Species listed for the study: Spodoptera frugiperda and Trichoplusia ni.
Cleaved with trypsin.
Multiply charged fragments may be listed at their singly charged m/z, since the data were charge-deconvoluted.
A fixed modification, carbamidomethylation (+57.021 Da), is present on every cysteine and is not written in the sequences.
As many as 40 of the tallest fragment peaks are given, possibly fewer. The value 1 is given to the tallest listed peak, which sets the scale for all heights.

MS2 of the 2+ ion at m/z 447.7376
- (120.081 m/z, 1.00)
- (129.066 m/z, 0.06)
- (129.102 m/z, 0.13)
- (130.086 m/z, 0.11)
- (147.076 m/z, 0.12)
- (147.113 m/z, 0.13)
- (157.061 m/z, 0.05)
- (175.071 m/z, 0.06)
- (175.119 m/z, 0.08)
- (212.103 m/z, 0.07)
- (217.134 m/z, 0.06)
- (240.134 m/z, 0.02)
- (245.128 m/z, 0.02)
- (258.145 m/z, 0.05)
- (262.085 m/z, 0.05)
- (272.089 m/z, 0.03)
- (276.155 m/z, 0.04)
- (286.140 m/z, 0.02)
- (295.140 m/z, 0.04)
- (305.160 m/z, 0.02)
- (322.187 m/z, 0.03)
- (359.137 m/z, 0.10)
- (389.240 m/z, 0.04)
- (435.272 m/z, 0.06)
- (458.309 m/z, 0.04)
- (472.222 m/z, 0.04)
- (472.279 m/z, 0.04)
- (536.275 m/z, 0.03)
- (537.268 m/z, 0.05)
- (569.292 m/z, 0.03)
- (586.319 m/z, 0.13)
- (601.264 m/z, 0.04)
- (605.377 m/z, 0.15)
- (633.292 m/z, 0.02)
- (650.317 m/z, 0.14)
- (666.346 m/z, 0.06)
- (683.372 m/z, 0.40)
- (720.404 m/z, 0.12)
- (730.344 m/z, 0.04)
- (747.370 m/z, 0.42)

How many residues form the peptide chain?
It contains 8 residues.

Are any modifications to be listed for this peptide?
Modifications to report: none.

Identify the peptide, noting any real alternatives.
SSDGLLFR - fairly high, 95%

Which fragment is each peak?
immonium F = 120.081, a2 = 147.076, b2-H2O = 157.061, b2 = 175.071, y1 = 175.119, b3-H2O = 272.089, internal DGL = 286.140, y2-NH3 = 305.160, y2 = 322.187, y3 = 435.272, y5 = 605.377, y6 = 720.404

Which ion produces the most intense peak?
The peak at m/z 120.081 is immonium F: the immonium ion of phenylalanine.

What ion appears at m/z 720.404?
Assignment for m/z 720.404: y6, i.e. the last 6 residues (DGLLFR), charge 1+.